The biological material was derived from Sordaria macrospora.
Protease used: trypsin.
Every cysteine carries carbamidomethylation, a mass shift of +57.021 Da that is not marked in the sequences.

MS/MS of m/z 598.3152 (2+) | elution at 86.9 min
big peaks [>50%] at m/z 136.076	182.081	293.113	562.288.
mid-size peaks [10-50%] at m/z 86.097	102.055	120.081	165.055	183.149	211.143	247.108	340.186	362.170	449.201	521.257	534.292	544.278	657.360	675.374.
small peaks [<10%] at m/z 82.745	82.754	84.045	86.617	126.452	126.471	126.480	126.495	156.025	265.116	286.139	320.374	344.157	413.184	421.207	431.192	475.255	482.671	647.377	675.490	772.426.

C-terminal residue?
Tyrosine [Y].

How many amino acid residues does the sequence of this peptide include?
Length: 10 residues.

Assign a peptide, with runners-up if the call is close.
SPTYIIPLEY
Assignment confidence: secure

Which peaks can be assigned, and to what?
182.08 is y1 | 521.26 is y4 | 286.14 is b3 | 449.20 is b4 | 562.29 is b5 | 675.37 is b6 | 772.43 is b7 | 293.11 is y2-H2O | 431.19 is b4-H2O | 544.28 is b5-H2O | 657.36 is b6-H2O | 421.21 is a4 | 534.29 is a5 | 647.38 is a6 | 183.15 is IP-CO internal | 211.14 is IP internal | 247.11 is TY-H2O internal | 265.12 is TY internal | 340.19 is PLE internal | 344.16 is PTY-H2O internal | 362.17 is PTY internal | 475.26 is PTYI internal | 84.05 is Imm-E-H2O | 86.10 is Imm-L/I | 102.06 is Imm-E | 136.08 is Imm-Y

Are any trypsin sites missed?
None were missed.

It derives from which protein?
Uncharacterized protein (SMACR_07351, A0A8S8ZNR5), residues 408 to 417.

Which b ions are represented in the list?
b3, b4, b5, b6 and b7.

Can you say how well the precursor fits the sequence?
Calculated m/z: 598.3159; error: -1.2 ppm.